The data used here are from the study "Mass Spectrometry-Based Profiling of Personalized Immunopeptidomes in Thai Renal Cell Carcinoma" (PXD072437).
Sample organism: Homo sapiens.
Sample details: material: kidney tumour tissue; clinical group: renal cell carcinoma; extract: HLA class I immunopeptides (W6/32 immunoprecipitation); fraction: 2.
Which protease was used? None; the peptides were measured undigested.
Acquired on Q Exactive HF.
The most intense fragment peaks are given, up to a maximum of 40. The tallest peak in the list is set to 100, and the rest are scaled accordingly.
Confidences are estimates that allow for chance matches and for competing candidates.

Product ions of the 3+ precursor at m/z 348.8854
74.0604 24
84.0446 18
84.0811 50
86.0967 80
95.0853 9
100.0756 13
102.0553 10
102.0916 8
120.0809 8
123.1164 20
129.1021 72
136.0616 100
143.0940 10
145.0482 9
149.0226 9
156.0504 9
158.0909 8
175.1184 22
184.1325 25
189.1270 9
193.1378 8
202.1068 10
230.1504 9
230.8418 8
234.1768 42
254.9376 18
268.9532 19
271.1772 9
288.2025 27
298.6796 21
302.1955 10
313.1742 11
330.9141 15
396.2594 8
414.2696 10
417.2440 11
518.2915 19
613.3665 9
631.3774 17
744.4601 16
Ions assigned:
175.1184,y1
288.2025,y2
417.2440,y3
518.2915,y4
631.3774,y5
744.4601,y6
414.2696,b4
158.0909,y1-NH3
271.1772,y2-NH3
613.3665,y5-H2O
396.2594,b4-H2O
74.0604,imm. T
84.0446,imm. E-H2O
84.0811,imm. K-NH3
86.0967,imm. L/I
102.0553,imm. E
Top hit: ATKILTELR
Match confidence: 99%
Modifications: none
Precursor error: +0.5 ppm
Explained intensity: 42%
Source protein: MAP7 domain-containing protein 3 (MAP7D3, Q8IWC1)
Protein positions: 599-607
Protein's organism: Homo sapiens
Measured neutral mass: 1043.634 Da
Order taken from the database: A1-K3